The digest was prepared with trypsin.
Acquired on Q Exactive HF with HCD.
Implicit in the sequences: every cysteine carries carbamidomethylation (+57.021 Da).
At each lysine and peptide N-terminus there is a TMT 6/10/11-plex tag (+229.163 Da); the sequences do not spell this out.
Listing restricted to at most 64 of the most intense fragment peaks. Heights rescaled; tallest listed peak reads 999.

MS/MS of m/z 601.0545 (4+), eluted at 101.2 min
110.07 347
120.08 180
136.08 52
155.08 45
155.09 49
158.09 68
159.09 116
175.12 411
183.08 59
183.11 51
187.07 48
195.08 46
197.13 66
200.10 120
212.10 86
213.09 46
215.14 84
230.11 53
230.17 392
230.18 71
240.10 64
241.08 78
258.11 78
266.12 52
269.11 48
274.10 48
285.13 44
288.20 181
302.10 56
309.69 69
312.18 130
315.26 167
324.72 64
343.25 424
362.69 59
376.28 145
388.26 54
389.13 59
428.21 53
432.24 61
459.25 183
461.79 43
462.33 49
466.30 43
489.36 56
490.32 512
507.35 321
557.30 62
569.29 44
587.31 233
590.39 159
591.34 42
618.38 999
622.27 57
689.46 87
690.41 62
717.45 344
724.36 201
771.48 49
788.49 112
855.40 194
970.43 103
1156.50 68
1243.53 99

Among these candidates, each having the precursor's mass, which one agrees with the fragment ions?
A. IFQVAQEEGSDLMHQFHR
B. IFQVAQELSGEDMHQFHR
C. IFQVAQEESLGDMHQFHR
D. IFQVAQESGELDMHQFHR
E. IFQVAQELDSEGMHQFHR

B, that is, IFQVAQELSGEDMHQFHR. Matched b and y fragment ions: 13 for A, 17 for B, 14 for C, 14 for D and 15 for E.

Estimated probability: 0.99
Peak assignments: 618.38: b3 | 490.32: b2 | 343.25: b1 | 175.12: y1 | 230.17: whole tag | 110.07: Imm-H | 717.45: b4 | 587.31: y4 | 724.36: y5 | 855.40: y6 | 459.25: y3 | 120.08: Imm-F | 315.26: a1 | 590.39: a3 | 312.18: y2 | 200.10: internal-AQ | 788.49: b5 | 970.43: y7 | 1243.53: y10 | 689.46: a4 | 258.11: internal-QE | 1156.50: y9 | 158.09: y1-NH3 | 240.10: internal-QE-H2O | 389.13: internal-SGED | 362.69: y5++ | 622.27: y10++ | 302.10: internal-GED | 230.11: internal-QE-CO | 428.21: y6++ | 266.12: internal-HQ | 462.33: a2 | 274.10: internal-SGE | 187.07: internal-GE | 269.11: internal-MH | 569.29: y4-H2O | 285.13: internal-FH